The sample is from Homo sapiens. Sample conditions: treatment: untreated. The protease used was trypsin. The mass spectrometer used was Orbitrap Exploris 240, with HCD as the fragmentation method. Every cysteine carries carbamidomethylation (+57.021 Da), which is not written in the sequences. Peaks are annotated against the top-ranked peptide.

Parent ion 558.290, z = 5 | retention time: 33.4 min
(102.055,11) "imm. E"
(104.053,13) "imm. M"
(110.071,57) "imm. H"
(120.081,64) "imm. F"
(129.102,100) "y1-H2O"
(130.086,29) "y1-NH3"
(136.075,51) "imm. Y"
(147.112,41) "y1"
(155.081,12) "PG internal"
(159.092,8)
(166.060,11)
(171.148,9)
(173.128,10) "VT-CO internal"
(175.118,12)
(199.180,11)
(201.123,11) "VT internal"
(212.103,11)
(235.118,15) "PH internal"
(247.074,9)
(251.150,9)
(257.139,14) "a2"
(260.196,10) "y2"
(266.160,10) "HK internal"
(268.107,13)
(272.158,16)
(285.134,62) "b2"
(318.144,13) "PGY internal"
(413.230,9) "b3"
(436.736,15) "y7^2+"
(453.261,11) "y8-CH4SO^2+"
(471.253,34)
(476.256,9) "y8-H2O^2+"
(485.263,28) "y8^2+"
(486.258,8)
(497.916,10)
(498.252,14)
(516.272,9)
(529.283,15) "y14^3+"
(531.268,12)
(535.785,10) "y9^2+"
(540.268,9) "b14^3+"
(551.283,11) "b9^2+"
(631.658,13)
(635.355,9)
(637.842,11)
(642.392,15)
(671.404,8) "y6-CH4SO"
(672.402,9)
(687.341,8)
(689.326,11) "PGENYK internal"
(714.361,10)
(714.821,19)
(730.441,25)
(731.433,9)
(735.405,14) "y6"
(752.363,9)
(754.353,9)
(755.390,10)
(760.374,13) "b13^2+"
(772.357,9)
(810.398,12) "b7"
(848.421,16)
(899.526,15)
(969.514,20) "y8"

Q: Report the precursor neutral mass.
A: Evaluating 5 × (m/z − 1.00728) gives 2786.414 Da.

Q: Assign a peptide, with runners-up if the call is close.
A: FHKPGENYKTPGYVVTPHTM[+15.9949]NLLK
Estimated confidence: 99%

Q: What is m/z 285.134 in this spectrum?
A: m/z 285.134 is due to b2, that is, the first 2 residues (FH), charge 1+.

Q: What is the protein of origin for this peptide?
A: Glutamine--tRNA ligase (QARS1, P47897), residues 231 to 254.

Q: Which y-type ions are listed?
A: y1, y2, y6, y7, y8, y9 and y14.

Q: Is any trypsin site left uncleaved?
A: The enzyme failed to cut after K9, giving a count of 1.